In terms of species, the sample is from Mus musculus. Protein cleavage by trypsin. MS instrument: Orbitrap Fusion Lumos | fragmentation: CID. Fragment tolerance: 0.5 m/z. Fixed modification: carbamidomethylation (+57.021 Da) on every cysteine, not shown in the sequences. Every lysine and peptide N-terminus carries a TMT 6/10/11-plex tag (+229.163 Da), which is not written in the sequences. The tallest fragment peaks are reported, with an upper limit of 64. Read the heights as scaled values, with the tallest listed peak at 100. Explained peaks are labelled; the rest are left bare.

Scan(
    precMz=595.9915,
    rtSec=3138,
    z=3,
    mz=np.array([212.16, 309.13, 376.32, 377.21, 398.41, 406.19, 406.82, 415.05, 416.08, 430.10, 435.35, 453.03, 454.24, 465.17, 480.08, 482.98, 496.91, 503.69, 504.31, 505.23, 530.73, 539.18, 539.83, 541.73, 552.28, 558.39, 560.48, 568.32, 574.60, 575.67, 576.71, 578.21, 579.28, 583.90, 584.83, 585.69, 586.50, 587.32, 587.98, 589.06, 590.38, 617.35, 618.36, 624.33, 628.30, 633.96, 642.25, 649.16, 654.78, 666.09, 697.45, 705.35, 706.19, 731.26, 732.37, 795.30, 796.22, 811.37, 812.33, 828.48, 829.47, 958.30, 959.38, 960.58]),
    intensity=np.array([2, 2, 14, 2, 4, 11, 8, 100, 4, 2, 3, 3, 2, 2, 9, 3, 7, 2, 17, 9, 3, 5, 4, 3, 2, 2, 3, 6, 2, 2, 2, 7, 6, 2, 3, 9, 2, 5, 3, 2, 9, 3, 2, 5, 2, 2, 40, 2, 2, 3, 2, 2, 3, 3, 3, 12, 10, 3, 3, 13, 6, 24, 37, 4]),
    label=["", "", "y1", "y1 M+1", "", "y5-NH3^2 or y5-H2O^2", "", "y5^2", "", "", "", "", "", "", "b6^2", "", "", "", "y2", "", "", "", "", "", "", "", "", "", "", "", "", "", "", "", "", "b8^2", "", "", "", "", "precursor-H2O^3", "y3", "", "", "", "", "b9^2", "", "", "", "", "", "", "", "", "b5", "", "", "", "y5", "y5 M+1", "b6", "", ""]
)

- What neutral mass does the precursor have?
  1784.953 Da, the result of (m/z minus 1.00728) times 3.

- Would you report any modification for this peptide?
  No, none to report.

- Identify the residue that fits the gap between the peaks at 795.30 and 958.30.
  The match is tyrosine (Y): gap 163.00, residue mass 163.06.

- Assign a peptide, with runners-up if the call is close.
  {"SMAEFYPNLQK": "firm, 99%"}

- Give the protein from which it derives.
  StAR-related lipid transfer protein 5 (Stard5, Q9EPQ7), residues 196 to 206.

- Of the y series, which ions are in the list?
  y1, y2, y3 and y5.